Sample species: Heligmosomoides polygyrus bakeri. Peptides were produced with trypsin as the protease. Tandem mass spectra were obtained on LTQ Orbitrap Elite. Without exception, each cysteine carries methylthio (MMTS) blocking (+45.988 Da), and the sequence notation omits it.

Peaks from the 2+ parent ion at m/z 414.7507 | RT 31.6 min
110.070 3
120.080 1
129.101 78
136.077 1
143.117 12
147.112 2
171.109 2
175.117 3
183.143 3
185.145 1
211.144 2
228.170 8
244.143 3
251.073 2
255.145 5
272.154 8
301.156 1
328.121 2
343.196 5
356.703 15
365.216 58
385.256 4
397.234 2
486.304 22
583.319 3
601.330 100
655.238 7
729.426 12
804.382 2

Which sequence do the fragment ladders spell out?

The neutral mass is 827.487 Da for the 2+ precursor at m/z 414.7507.

y fragments, read from the C-terminus, starting with one water and one proton (19.018):
y1 175.117: +156.099 = R
y3 385.256: +210.139 = a gap that fits L/I + P (order open)
y4 486.304: +101.048 = T
y5 601.330: +115.026 = D
y6 729.426: +128.096 = K
From the final y ion to the whole peptide (MH+): 99.07 = V

Take a proton (1.007) as the start and read the b series from the N-terminus:
b2 228.170: +227.163 = a gap that fits K + V (order open)
b3 343.196: +115.026 = D

What the steps support is VKDT<210.139>R; they leave the rest open.

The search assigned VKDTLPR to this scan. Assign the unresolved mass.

Gap 210.139 -> LP (210.137)
The peptide's calculated mass is 827.487 Da.

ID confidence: 99%
Interpreted peaks:
| m/z | ion |
|---|---|
| 175.117 | y1 |
| 211.144 | b2-NH3 |
| 228.170 | b2 |
| 255.145 | y2-NH3 |
| 343.196 | b3 |
| 356.703 | y6-NH3^2 |
| 365.216 | y6^2 |
| 385.256 | y3 |
| 486.304 | y4 |
| 583.319 | y5-H2O |
| 601.330 | y5 |
| 729.426 | y6 |